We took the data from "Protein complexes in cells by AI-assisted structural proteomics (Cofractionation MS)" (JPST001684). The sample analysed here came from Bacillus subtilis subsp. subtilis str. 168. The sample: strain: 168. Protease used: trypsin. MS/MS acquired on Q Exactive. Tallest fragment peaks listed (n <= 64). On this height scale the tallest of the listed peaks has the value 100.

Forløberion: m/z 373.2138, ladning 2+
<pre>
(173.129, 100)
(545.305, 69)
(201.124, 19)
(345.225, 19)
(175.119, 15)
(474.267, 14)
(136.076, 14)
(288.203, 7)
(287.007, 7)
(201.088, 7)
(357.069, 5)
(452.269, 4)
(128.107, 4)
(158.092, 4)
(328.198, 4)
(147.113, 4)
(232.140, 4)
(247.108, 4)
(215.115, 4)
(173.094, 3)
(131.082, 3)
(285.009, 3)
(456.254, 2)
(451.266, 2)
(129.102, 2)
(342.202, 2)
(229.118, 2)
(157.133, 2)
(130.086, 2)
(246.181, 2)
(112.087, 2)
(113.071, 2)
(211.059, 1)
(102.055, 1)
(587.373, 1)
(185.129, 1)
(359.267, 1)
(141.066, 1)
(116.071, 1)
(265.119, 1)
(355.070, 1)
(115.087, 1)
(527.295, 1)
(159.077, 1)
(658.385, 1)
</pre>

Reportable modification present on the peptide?
No, there is none to report.

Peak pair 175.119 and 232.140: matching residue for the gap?
Measured gap 57.021 versus residue mass 57.021: a match to glycine (G).

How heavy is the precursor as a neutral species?
744.413 Da, obtained as 2 × (m/z − 1.00728).

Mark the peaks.
102.055 [imm E]; 112.087 [imm R-NH3]; 157.133 [internal LA-CO]; 158.092 [y1-NH3]; 173.094 [internal AE-CO]; 173.129 [a2]; 175.119 [y1]; 185.129 [internal LA]; 201.088 [internal AE]; 201.124 [b2]; 215.115 [y2-NH3]; 232.140 [y2]; 328.198 [y3-NH3]; 345.225 [y3]; 456.254 [y4-H2O]; 474.267 [y4]; 527.295 [y5-H2O]; 545.305 [y5]; 658.385 [y6]

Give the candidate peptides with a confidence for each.
* SLAELGR, 0.99

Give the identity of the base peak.
That's a2 at m/z 173.129, in other words the first 2 residues (SL), charge 1+, minus CO.